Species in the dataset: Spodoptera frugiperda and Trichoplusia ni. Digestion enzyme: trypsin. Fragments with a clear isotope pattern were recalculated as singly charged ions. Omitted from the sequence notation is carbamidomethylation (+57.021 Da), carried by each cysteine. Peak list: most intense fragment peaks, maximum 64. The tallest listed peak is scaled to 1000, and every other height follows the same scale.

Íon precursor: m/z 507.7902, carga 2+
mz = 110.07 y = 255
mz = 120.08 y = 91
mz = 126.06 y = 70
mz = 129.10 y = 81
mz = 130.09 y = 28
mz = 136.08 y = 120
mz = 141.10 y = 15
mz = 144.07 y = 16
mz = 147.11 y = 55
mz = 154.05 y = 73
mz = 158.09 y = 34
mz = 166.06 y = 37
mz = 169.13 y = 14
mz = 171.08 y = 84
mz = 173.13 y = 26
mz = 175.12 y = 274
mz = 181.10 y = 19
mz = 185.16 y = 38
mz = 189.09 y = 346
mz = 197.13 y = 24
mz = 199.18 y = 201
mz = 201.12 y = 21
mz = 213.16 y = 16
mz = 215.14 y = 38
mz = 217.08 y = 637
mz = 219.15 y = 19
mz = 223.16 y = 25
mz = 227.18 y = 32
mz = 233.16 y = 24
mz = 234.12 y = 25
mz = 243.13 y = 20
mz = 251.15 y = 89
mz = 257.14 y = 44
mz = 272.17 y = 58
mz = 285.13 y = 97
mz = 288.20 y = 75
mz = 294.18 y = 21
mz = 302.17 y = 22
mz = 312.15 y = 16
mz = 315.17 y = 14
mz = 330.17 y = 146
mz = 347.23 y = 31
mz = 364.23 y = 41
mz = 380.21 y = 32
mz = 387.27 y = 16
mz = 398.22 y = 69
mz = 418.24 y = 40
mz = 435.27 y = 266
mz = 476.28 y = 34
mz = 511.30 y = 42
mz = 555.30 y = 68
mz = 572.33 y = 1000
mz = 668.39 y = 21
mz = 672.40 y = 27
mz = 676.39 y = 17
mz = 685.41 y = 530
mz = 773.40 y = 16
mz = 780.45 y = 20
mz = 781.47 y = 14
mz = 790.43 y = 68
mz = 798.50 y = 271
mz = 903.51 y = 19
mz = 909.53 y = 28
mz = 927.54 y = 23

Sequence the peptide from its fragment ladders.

Charge 2+ and m/z 507.7902 put the neutral mass of the precursor at 1013.566 Da.

y ions read from the C-terminal end; the starting point is water plus a proton (19.018):
y1 175.12: +156.10 = R
y2 288.20: +113.08 = L/I
y3 435.27: +147.07 = F
y4 572.33: +137.06 = H
y5 685.41: +113.08 = L/I
y6 798.50: +113.09 = L/I
y7 927.54: +129.04 = E
From the final y ion to the whole peptide (MH+): 87.03 = S

Stepping through the b ions from the N-terminus, beginning from a proton (1.007):
b2 217.08: +216.07 = tentatively D + T, or E + S, order unknown
b3 330.17: +113.09 = L/I

The peptide matched here is SEIIHFLR; its mass is calculated as 1013.566 Da. The mass differences alone cannot distinguish L from I.

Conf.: 0.99
Peaks accounted for: {"imm. H": 110.07, "imm. F": 120.08, "y1-NH3": 158.09, "y1": 175.12, "a2": 189.09, "int. II-CO": 199.18, "int. EI-CO": 215.14, "b2": 217.08, "int. IH-CO": 223.16, "int. II": 227.18, "int. EI": 243.13, "int. IH": 251.15, "int. HF-CO": 257.14, "int. HF": 285.13, "y2": 288.20, "a3": 302.17, "b3-H2O": 312.15, "b3": 330.17, "int. IIH": 364.23, "int. IHF": 398.22, "y3-NH3": 418.24, "y3": 435.27, "int. IIHF": 511.30, "y4-NH3": 555.30, "y4": 572.33, "y5-NH3": 668.39, "y5": 685.41, "y6-NH3": 781.47, "y6": 798.50, "y7-H2O": 909.53, "y7": 927.54}